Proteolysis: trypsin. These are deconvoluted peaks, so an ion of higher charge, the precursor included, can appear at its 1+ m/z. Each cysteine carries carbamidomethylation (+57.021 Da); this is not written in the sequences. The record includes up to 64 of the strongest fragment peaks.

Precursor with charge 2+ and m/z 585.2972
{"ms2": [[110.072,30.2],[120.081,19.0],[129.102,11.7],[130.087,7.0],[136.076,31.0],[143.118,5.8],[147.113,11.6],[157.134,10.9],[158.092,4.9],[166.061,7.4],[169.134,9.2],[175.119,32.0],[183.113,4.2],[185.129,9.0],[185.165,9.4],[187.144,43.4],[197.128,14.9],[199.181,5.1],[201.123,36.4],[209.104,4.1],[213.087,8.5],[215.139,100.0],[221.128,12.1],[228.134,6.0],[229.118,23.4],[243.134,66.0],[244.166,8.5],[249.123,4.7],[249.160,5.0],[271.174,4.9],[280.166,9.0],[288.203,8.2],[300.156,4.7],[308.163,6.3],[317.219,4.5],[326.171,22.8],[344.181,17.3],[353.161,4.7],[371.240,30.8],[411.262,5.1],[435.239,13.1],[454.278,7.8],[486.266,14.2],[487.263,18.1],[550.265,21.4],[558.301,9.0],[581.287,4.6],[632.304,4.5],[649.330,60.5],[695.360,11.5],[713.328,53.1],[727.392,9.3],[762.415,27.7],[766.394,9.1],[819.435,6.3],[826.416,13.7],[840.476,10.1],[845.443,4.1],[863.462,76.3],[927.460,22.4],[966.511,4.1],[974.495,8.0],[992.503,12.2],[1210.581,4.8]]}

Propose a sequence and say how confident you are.
#1 LETLYDM[Oxidation]LR [confident]

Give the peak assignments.
136.076 [immonium Y]; 158.092 [y1-NH3]; 175.119 [y1]; 215.139 [a2]; 243.134 [b2]; 271.174 [y2-NH3]; 288.203 [y2]; 326.171 [b3-H2O]; 344.181 [b3]; 371.240 [y3-CH4SO]; 435.239 [y3]; 486.266 [y4-CH4SO]; 550.265 [y4]; 649.330 [y5-CH4SO]; 713.328 [y5]; 762.415 [y6-CH4SO]; 826.416 [y6]; 863.462 [y7-CH4SO]; 927.460 [y7]; 992.503 [y8-CH4SO]

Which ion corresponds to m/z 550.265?
That peak, m/z 550.265, is y4: the last 4 residues (DMLR), charge 1+.

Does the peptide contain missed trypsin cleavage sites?
Missed cleavages: none.